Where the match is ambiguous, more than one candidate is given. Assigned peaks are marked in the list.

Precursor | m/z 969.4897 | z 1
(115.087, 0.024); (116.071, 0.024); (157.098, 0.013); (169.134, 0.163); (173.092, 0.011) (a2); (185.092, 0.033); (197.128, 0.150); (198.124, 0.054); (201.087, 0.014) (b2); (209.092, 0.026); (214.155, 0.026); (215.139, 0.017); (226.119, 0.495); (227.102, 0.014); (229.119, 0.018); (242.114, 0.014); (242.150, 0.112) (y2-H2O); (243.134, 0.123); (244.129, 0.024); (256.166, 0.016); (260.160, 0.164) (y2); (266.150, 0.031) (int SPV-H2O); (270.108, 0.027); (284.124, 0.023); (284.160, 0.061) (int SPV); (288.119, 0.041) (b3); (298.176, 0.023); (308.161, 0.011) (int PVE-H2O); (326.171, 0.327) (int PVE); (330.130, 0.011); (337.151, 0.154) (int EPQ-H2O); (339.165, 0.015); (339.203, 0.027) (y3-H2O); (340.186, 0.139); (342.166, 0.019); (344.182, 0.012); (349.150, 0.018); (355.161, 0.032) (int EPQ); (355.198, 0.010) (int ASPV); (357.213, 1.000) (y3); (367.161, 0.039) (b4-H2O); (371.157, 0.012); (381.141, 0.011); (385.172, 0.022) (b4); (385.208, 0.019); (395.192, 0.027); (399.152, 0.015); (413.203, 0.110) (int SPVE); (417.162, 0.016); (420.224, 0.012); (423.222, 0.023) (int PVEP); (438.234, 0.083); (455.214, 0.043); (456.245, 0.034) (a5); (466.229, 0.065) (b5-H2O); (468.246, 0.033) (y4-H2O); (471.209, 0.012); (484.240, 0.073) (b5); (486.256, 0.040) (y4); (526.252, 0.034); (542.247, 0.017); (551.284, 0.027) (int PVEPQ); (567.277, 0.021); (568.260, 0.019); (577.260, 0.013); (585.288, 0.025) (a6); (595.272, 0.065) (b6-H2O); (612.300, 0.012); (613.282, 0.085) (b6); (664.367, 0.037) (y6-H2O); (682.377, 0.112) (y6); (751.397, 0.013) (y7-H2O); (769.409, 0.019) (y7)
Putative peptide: EASPVEPQL
Posterior probability: 99%
Modified residues: none
Chemical formula: C42H68N10O16
Theoretical neutral mass: 968.4815 Da
Error: +1.0 ppm
Species: Homo sapiens
Precursor neutral mass: 968.482 Da

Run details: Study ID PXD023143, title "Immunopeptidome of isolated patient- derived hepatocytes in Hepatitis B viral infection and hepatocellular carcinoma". The sample was prepared from Homo sapiens. Experimental condition: extract: HLA-I bound peptides (immunoprecipitation). Take into account that no protease digestion was applied to these peptides. Note that the data were acquired on Orbitrap Fusion Lumos with HCD fragmentation.